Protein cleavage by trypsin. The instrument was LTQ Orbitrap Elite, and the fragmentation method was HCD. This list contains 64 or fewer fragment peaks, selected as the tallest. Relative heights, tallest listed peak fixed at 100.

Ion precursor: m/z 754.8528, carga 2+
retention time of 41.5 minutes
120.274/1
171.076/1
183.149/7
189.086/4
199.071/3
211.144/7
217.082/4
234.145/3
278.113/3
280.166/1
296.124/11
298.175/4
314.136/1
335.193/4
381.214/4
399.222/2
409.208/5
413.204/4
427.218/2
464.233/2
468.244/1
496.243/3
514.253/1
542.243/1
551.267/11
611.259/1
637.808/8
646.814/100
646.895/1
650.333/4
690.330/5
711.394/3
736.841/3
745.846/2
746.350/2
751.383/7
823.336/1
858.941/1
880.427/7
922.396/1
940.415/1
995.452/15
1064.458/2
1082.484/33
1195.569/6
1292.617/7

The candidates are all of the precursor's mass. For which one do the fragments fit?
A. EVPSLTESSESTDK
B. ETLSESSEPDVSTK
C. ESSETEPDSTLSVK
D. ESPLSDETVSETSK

D; ESPLSDETVSETSK. A count of matched b and y ions gives 2 for A, 2 for B, 4 for C and 17 for D.

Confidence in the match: 99%
What each peak is: 183.149 [int(PL-CO)]; 189.086 [a2+]; 199.071 [b2-H2O+]; 211.144 [int(PL)]; 217.082 [b2+]; 234.145 [y2+]; 280.166 [int(SPL-H2O)]; 296.124 [b3-H2O+]; 298.175 [int(SPL)]; 314.136 [b3+]; 335.193 [y3+]; 399.222 [a4+]; 409.208 [b4-H2O+]; 413.204 [int(PLSD)]; 427.218 [b4+]; 464.233 [y4+]; 496.243 [b5-H2O+]; 514.253 [b5+]; 542.243 [int(PLSDE)]; 551.267 [y5+]; 637.808 [y12-H2O++]; 646.814 [y12++]; 650.333 [y6+]; 690.330 [y13++]; 745.846 [prec-H2O++]; 746.350 [prec-H2O++ M+1]; 751.383 [y7+]; 880.427 [y8+]; 995.452 [y9+]; 1082.484 [y10+]; 1195.569 [y11+]; 1292.617 [y12+]